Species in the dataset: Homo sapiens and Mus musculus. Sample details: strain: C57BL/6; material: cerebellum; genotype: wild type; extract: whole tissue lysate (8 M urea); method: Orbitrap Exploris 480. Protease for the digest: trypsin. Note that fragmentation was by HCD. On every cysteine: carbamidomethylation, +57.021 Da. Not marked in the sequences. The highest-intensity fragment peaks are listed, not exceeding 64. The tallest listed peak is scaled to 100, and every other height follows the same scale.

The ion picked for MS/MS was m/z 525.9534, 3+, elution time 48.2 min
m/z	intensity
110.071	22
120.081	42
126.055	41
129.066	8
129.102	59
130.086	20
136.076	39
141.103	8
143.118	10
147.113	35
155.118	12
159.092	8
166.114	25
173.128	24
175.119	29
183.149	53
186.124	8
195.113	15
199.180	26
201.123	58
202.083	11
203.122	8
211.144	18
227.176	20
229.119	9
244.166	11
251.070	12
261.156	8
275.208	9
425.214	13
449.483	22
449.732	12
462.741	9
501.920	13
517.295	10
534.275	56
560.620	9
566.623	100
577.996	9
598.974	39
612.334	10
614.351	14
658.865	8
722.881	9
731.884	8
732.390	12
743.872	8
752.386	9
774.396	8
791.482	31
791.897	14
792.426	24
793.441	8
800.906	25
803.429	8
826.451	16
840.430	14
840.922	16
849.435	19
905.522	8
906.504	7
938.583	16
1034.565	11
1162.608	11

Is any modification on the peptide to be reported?
No, none.

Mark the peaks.
147.113: y1 +K; 261.156: y2 +N; 792.426: y6; 905.522: y7 +L; 1034.565: y8 +E; 1162.608: y9 +Q; 731.884: y12++ +SNV; 201.123: b2 +LS; 129.102: y1-H2O; 130.086: y1-NH3; 722.881: y12-H2O++; 173.128: a2; 120.081: imm(F); 732.390: y12++ isotope

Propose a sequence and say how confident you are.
{"LSNVQELFLRDNK": "very strong, 99%"}

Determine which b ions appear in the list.
b2.

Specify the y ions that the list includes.
y1, y2, y6, y7, y8, y9 and y12.